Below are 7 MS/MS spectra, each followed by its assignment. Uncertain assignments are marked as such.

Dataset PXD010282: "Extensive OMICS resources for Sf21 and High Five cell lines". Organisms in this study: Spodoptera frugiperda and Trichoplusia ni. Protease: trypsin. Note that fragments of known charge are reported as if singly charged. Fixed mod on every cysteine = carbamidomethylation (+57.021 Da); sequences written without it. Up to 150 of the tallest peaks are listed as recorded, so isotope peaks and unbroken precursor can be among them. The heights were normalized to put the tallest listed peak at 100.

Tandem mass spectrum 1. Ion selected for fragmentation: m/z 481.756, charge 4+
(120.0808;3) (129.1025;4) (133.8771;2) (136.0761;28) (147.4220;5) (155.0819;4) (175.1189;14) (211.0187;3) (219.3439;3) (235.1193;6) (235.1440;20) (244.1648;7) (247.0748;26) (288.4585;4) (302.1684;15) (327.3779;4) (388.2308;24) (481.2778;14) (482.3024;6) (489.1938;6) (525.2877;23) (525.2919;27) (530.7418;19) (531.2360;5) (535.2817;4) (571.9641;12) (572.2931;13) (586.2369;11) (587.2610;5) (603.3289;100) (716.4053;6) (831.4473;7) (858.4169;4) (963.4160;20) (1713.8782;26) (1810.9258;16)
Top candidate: LPGGYVERGEDIIHAAAR
Probability: 0.80
Other contenders: none of these 0.20
Neutral mass: 1922.995 Da
What each peak is:
mz,ion
136.0761,Y immonium
175.1189,y1
388.2308,y4
525.2877,y5
571.9641,y16+++
572.2931,y16+++ iso1
1713.8782,y16
1810.9258,y17

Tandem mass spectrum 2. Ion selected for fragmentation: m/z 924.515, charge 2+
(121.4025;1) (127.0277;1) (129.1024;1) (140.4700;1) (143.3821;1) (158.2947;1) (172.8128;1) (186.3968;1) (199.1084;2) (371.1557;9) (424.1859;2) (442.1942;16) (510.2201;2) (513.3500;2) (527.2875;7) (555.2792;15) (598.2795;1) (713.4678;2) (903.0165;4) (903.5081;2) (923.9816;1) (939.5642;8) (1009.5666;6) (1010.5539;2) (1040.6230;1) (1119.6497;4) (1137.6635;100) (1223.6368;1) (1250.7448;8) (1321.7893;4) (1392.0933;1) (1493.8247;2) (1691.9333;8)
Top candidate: no peptide assigned
Neutral mass: 1847.015 Da

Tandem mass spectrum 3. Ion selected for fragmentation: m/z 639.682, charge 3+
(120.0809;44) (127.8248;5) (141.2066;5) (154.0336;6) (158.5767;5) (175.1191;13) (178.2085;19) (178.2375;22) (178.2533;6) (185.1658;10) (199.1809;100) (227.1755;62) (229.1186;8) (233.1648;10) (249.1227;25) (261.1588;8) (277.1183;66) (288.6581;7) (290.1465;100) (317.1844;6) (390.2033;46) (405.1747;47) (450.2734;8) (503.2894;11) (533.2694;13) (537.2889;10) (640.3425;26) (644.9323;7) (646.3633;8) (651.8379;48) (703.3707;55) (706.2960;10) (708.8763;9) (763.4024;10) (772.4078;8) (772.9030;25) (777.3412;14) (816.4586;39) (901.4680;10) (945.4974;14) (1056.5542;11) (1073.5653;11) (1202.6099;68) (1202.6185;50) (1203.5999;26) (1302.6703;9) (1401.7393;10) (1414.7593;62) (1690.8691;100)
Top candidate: no reliable match
Neutral mass: 1916.024 Da

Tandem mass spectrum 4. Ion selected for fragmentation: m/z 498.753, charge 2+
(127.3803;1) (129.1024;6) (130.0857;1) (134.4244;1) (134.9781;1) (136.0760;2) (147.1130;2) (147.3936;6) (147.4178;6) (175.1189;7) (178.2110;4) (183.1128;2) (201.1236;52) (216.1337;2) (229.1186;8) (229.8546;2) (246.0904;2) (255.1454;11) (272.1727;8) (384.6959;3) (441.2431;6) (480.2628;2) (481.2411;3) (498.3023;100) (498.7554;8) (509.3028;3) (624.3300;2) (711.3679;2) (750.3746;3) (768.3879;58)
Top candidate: DLGSDFSKK
Probability: 0.95
Modifications: none; Chemical formula: C43H69N11O16; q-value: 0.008; Neutral mass: 995.491 Da
What each peak is:
mz,ion
129.1024,y1-H2O
130.0857,y1-NH3
147.1130,y1
201.1236,a2
216.1337,internal SK
229.1186,b2
384.6959,y7++
441.2431,y8++
498.7554,prec++
509.3028,y4
624.3300,y5
711.3679,y6
750.3746,y7-H2O
768.3879,y7

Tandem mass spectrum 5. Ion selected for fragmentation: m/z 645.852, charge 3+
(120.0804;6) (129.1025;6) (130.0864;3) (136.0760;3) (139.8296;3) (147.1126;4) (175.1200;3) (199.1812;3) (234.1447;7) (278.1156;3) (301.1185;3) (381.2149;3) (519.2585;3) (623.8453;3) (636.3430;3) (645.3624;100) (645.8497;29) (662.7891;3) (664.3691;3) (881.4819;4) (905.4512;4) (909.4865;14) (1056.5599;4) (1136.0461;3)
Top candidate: unassigned
Neutral mass: 1934.534 Da

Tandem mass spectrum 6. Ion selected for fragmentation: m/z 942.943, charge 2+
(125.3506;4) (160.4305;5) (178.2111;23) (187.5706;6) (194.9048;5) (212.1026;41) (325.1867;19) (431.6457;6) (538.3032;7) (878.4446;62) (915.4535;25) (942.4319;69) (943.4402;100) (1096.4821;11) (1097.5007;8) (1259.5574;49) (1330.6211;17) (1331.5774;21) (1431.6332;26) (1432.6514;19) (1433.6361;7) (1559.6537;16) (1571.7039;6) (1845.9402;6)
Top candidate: no peptide assigned
Neutral mass: 1883.871 Da

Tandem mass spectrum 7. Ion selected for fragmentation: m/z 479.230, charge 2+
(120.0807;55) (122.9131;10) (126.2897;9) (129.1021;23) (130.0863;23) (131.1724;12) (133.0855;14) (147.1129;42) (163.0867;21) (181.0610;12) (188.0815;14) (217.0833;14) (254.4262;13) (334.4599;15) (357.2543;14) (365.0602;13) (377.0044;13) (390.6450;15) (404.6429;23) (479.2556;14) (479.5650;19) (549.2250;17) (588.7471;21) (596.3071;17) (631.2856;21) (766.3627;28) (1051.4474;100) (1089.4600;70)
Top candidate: none found
Neutral mass: 956.445 Da